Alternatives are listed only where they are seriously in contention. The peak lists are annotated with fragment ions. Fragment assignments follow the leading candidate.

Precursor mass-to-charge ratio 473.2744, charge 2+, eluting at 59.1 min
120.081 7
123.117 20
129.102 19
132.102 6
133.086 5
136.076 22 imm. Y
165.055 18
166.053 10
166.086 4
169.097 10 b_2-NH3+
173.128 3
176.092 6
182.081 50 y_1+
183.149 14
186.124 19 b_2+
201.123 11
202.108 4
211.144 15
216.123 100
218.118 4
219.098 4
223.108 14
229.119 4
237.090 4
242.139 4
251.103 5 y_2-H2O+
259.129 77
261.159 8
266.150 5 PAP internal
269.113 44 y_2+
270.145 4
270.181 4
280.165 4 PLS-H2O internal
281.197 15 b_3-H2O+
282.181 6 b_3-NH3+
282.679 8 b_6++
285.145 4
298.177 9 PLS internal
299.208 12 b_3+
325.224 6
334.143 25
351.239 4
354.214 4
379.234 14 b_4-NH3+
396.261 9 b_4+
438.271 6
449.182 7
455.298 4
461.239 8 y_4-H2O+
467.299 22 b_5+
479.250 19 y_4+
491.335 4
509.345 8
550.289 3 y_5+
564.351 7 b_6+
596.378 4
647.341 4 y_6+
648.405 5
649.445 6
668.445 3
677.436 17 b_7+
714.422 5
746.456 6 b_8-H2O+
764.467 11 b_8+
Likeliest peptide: GKLPAPLSY (prob. 0.99)
Modifications: none; Elemental formula: C45H72N10O12; Calculated monoisotopic mass: 944.5331 Da; Bond coverage: 7 of 8; Taxon: Homo sapiens; Observed mass: 944.534 Da

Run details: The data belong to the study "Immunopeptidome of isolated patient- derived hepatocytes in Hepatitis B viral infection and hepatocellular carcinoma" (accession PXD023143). Sample: Homo sapiens. Sample details: extract: HLA-I bound peptides (immunoprecipitation). Digestion enzyme: none used. Which instrument and fragmentation? Orbitrap Fusion Lumos and HCD.